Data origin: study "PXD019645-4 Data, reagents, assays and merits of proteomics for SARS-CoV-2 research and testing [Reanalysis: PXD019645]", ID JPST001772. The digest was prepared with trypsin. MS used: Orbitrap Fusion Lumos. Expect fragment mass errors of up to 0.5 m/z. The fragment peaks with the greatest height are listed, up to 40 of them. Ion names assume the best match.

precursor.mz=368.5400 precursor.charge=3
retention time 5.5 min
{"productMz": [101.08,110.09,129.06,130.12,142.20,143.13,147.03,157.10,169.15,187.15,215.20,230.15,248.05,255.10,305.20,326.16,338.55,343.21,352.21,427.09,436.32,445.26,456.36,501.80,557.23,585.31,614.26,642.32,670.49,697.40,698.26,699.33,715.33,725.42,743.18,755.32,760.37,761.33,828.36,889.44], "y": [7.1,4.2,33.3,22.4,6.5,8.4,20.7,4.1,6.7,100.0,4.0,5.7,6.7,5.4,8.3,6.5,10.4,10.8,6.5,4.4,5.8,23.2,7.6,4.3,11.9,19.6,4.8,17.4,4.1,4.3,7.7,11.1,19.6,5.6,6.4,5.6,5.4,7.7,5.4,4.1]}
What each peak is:
y1: 147.03
y2: 248.05
y3: 305.20
y6++: 352.21
y8: 889.44
y8++: 445.26
y9++: 501.80
b2: 215.20
b5: 557.23
b6: 670.49
y1-H2O: 129.06
y2-H2O: 230.15
y6-H2O++: 343.21
a2: 187.15
Peptide: TLADRLEGTK
ID confidence: secure, 99%
Modified residues: none
Elemental formula: C46H82N14O17
Calculated monoisotopic mass: 1102.5982 Da
Share of listed intensity explained: 53%
Bonds covered: 8 of 9
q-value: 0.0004
Neutral mass: 1102.598 Da
Order not fixed by the main ion series: A3-D4